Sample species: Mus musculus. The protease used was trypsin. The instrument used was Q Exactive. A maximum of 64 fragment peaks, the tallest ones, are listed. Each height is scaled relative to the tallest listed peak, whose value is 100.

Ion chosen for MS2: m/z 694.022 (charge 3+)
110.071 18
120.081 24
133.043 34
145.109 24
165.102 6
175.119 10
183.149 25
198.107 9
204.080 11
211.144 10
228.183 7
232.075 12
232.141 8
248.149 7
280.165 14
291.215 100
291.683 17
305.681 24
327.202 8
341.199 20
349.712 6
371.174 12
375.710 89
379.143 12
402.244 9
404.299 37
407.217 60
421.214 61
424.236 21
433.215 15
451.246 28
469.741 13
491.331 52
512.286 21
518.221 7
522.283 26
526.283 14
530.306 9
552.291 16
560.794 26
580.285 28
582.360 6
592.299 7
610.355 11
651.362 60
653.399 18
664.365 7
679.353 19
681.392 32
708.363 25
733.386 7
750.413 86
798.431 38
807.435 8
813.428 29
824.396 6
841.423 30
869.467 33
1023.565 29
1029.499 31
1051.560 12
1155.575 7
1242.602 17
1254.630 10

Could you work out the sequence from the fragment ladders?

Precursor m/z = 694.022, charge = 3+, neutral mass = 2079.044 Da.

The y-ion series, read from the C-terminus, with a start of 19.018 (water plus a proton):
y1 291.215: +272.197 = K(+144.10)
y2 404.299: +113.084 = L/I
y3 491.331: +87.032 = S
y4 651.362: +160.031 = C(+57.02)
y5 798.431: +147.069 = F
y6 869.467: +71.036 = A
y7 1029.499: +160.032 = C(+57.02)
What is left from the last y ion to MH+: 1050.55 = a gap, not read here

b series | from N-terminus | start H+ (1.007):
b? 610.355: +609.348 = a gap, not read here
b? 681.392: +71.037 = A
b? 841.423: +160.031 = C(+57.02)
b? 1051.560: +210.137 = possibly L/I + P (order not shown)

From these steps alone: <609.348>AC[+57.0215]<210.137>C[+57.0215]AFC[+57.0215]SLK[+144.1021]. Leu and Ile weigh the same, so both are written L.

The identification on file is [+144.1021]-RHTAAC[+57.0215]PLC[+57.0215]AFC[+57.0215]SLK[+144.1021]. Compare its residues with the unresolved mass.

609.348 Da is [+144.1021]-RHTA, whose residues add up to 609.347.
210.137 Da is PL, whose residues add up to 210.137.
The peptide's calculated mass is 2079.042 Da.

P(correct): 99%
Assigned peaks: 291.215 is y1, 421.214 is b6++, 651.362 is y4, 491.331 is y3, 798.431 is y5, 404.299 is y2, 133.043 is immonium C(cam), 869.467 is y6, 681.392 is b5, 1029.499 is y7, 841.423 is b6, 813.428 is a6, 1023.565 is a8, 183.149 is internal PL-CO, 120.081 is immonium F, 305.681 is b4++, 145.109 is cleaved tag, 341.199 is b5++, 653.399 is a5, 110.071 is immonium H, 526.283 is b8++, 469.741 is b7++, 232.075 is internal AC[+57.0215], 1051.560 is b8, 379.143 is internal C[+57.0215]AF, 371.174 is internal C[+57.0215]PL, 204.080 is internal AC[+57.0215]-CO, 610.355 is b4, 211.144 is internal PL, 664.365 is b5-NH3, 582.360 is a4, 824.396 is b6-NH3